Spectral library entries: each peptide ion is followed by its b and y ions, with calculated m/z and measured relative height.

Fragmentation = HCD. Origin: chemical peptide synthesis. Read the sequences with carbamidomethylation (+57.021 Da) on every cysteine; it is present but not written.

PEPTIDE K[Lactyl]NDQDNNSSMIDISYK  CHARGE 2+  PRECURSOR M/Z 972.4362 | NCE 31
m/z 1743.7490 (I=68) (y15)
m/z 1629.7061 (I=101) (y14)
m/z 1514.6792 (I=47) (y13)
m/z 1434.5802 (I=31) (b12)
m/z 1386.6206 (I=284) (y12)
m/z 1271.5936 (I=158) (y11)
m/z 1157.5507 (I=166) (y10)
m/z 1043.5078 (I=329) (y9)
m/z 988.3967 (I=149) (b8)
m/z 956.4758 (I=465) (y8)
m/z 901.3646 (I=58) (b7)
m/z 872.3782 (I=24) (y15^2+)
m/z 869.4437 (I=106) (y7)
m/z 815.3567 (I=19) (y14^2+)
m/z 787.3217 (I=72) (b6)
m/z 738.4033 (I=351) (y6)
m/z 673.2787 (I=104) (b5)
m/z 636.3005 (I=37) (y11^2+)
m/z 625.3192 (I=913) (y5)
m/z 558.2518 (I=75) (b4)
m/z 510.2922 (I=406) (y4)
m/z 494.7020 (I=63) (b8^2+)
m/z 430.1932 (I=402) (b3)
m/z 397.2082 (I=999) (y3)
m/z 315.1663 (I=793) (b2)
m/z 310.1761 (I=377) (y2)
m/z 147.1128 (I=550) (y1)

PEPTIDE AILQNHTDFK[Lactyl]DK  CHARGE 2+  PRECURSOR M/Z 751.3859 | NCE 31
m/z 1355.6591 (I=71) (b11)
m/z 1317.6433 (I=75) (y10)
m/z 1240.6321 (I=131) (b10)
m/z 1204.5593 (I=232) (y9)
m/z 1076.5007 (I=158) (y8)
m/z 1040.5160 (I=95) (b9)
m/z 962.4578 (I=367) (y7)
m/z 893.4476 (I=104) (b8)
m/z 825.3989 (I=743) (y6)
m/z 778.4206 (I=118) (b7)
m/z 724.3512 (I=311) (y5)
m/z 677.3729 (I=22) (b6)
m/z 659.3253 (I=415) (y10^2+)
m/z 609.3243 (I=133) (y4)
m/z 540.3140 (I=17) (b5)
m/z 538.7540 (I=182) (y8^2+)
m/z 520.7616 (I=111) (b9^2+)
m/z 481.7325 (I=32) (y7^2+)
m/z 462.2558 (I=172) (y3)
m/z 426.2711 (I=178) (b4)
m/z 413.2031 (I=999) (y6^2+)
m/z 298.2125 (I=198) (b3)
m/z 262.1397 (I=485) (y2)
m/z 185.1284 (I=744) (b2)
m/z 147.1128 (I=738) (y1)

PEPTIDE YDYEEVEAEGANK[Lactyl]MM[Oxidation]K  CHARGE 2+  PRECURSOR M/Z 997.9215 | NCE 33
m/z 1424.6396 (I=190) (y12)
m/z 1295.5970 (I=336) (y11)
m/z 1196.5286 (I=820) (y10)
m/z 1067.4860 (I=632) (y9)
m/z 996.4489 (I=308) (y8)
m/z 867.4063 (I=803) (y7)
m/z 810.3848 (I=168) (y6)
m/z 799.3145 (I=163) (b6)
m/z 739.3477 (I=269) (y5)
m/z 700.2460 (I=488) (b5)
m/z 625.3048 (I=229) (y4)
m/z 571.2035 (I=209) (b4)
m/z 442.1609 (I=370) (b3)
m/z 425.1887 (I=314) (y3)
m/z 294.1482 (I=348) (y2)
m/z 279.0975 (I=999) (b2)
m/z 147.1128 (I=145) (y1)

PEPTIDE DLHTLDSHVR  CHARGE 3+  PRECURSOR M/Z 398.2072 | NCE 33
m/z 827.4370 (I=280) (y7)
m/z 782.3679 (I=11) (b7)
m/z 726.3893 (I=309) (y6)
m/z 695.3359 (I=36) (b6)
m/z 613.3052 (I=838) (y5)
m/z 580.3090 (I=57) (b5)
m/z 498.2783 (I=689) (y4)
m/z 482.7516 (I=54) (y8^2+)
m/z 467.2249 (I=283) (b4)
m/z 414.2221 (I=53) (y7^2+)
m/z 411.2463 (I=354) (y3)
m/z 366.1772 (I=265) (b3)
m/z 363.6983 (I=81) (y6^2+)
m/z 348.1716 (I=150) (b6^2+)
m/z 307.1562 (I=73) (y5^2+)
m/z 274.1874 (I=999) (y2)
m/z 249.6428 (I=702) (y4^2+)
m/z 229.1183 (I=48) (b2)
m/z 206.1268 (I=830) (y3^2+)
m/z 175.1190 (I=692) (y1)

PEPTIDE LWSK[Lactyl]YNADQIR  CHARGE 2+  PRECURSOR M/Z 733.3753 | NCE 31
m/z 1352.6593 (I=7) (y10)
m/z 1291.6317 (I=1) (b10)
m/z 1178.5476 (I=10) (b9)
m/z 1166.5801 (I=999) (y9)
m/z 1079.5480 (I=242) (y8)
m/z 935.4622 (I=5) (b7)
m/z 879.4319 (I=628) (y7)
m/z 864.4250 (I=10) (b6)
m/z 750.3821 (I=4) (b5)
m/z 716.3686 (I=608) (y6)
m/z 676.8333 (I=44) (y10^2+)
m/z 646.3195 (I=16) (b10^2+)
m/z 602.3256 (I=149) (y5)
m/z 587.3188 (I=29) (b4)
m/z 583.7936 (I=14) (y9^2+)
m/z 540.2776 (I=36) (y8^2+)
m/z 531.2885 (I=139) (y4)
m/z 468.2347 (I=9) (b7^2+)
m/z 432.7162 (I=2) (b6^2+)
m/z 416.2616 (I=265) (y3)
m/z 387.2027 (I=83) (b3)
m/z 300.1707 (I=533) (b2)
m/z 288.2030 (I=64) (y2)
m/z 175.1190 (I=294) (y1)